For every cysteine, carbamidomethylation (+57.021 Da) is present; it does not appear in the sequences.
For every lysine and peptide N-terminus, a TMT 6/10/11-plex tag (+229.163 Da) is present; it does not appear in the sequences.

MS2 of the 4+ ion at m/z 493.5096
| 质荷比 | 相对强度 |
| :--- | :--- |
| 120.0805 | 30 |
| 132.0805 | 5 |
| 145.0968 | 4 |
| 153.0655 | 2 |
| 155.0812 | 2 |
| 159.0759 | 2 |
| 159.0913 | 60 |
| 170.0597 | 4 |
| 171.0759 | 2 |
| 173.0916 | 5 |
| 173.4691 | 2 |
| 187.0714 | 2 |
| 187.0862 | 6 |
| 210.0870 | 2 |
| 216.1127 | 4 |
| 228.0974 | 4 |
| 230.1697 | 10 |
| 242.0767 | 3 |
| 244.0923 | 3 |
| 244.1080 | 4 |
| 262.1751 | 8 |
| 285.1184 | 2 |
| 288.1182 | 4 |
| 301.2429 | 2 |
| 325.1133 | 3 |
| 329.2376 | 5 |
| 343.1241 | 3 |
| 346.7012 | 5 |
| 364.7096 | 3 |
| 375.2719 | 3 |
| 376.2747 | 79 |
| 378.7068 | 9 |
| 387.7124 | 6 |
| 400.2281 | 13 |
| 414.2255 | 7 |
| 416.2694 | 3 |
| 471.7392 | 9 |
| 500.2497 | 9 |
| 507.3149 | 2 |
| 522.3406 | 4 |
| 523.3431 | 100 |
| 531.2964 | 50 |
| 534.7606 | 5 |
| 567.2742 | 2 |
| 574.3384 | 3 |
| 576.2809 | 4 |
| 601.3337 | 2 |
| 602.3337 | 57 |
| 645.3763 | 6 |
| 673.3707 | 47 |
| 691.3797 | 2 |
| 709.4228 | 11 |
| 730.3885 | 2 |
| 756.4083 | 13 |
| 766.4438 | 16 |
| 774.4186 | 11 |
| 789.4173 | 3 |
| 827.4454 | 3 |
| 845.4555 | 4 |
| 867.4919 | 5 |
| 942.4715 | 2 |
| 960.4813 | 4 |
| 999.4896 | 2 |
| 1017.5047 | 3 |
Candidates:
1. VSDAATADGSTGWFK (prob. 0.99)
Chemical formula: C82[13C]8H137N19[15N]2O28; Precursor mass error: -2.9 ppm; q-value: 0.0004; Protein's organism: Chaetomium thermophilum; Observed mass: 1970.009 Da; Residues whose order the peaks leave open: none
Explained peaks: 523.34 = y2, 376.27 = y1, 159.09 = immonium W, 602.33 = b4, 531.30 = b3, 673.37 = b5, 120.08 = immonium F, 766.44 = y4, 756.41 = b6-H2O, 709.42 = y3, 774.42 = b6, 230.17 = whole tag, 262.18 = y2²⁺, 645.38 = a5, 346.70 = y3-NH3²⁺, 867.49 = y5, 329.24 = b1, 173.09 = internal AT, 244.11 = internal GW, 145.10 = internal AT-CO, 960.48 = b8, 845.46 = b7, 288.12 = internal TAD, 216.11 = internal GW-CO, 827.45 = b7-H2O, 244.09 = internal ADG, 574.34 = a4, 1017.50 = b9, 416.27 = b2, 187.07 = internal DA, 301.24 = a1, 155.08 = internal AT-H2O, 942.47 = b8-H2O, 159.08 = internal TG, 999.49 = b9-H2O

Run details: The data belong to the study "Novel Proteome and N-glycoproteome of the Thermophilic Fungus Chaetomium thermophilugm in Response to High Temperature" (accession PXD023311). organism=Thermochaetoides thermophila. Sample details: strain: CGMCC 3.17990; material: mycelium; medium: CCM medium; time: 3 days growth; temperature: 30, 50 and 55 °C mixed in one TMT set; fraction: 2. Proteolysis: trypsin. The fragmentation method was HCD, and the measurements were made on Q Exactive Plus.